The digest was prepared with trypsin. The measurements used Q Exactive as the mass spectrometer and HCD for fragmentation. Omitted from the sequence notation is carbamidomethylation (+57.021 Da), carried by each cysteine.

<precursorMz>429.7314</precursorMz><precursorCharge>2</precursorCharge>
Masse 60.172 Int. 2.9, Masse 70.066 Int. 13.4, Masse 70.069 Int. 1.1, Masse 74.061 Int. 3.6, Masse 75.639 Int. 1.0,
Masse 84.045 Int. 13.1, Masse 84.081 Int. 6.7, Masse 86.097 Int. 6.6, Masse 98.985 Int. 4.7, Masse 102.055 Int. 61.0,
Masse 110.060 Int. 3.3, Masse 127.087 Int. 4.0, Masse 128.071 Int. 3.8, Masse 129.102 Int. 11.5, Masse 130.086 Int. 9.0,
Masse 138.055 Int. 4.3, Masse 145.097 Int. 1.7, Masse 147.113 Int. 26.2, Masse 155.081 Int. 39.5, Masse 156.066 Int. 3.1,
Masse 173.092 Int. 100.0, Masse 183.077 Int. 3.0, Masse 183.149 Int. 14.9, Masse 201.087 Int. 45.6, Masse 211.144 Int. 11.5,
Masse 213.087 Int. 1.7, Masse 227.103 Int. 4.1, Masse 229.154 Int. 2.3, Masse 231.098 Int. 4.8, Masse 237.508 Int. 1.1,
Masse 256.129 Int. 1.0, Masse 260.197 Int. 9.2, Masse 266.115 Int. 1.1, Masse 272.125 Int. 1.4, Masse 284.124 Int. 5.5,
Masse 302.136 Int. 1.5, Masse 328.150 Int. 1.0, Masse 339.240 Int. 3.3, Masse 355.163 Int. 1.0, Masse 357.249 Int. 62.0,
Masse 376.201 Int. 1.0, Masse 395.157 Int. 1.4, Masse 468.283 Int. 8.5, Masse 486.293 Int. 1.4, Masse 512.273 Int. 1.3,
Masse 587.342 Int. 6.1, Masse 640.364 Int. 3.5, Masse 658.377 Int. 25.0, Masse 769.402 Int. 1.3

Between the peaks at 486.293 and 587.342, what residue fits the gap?
The gap is 101.049, which matches threonine (T), residue mass 101.048.

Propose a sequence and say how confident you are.
AEATEPLK
Probability: 0.99
Also possible: nothing close

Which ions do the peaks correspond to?
173.092: a2; 357.249: y3; 102.055: immonium E; 201.087: b2; 147.113: y1; 658.377: y6; 183.149: internal PL-CO; 70.066: immonium P; 84.045: immonium E-H2O; 211.144: internal PL; 129.102: y1-H2O; 260.197: y2; 130.086: y1-NH3; 468.283: y4-H2O; 84.081: immonium K-NH3; 86.097: immonium L/I; 587.342: y5; 284.124: internal EAT-H2O; 231.098: internal TE; 227.103: internal EP; 74.061: immonium T; 640.364: y6-H2O; 339.240: y3-H2O; 183.077: b2-H2O; 213.087: internal TE-H2O; 302.136: internal EAT; 272.125: b3; 486.293: y4; 769.402: y7-H2O; 355.163: b4-H2O; 328.150: internal TEP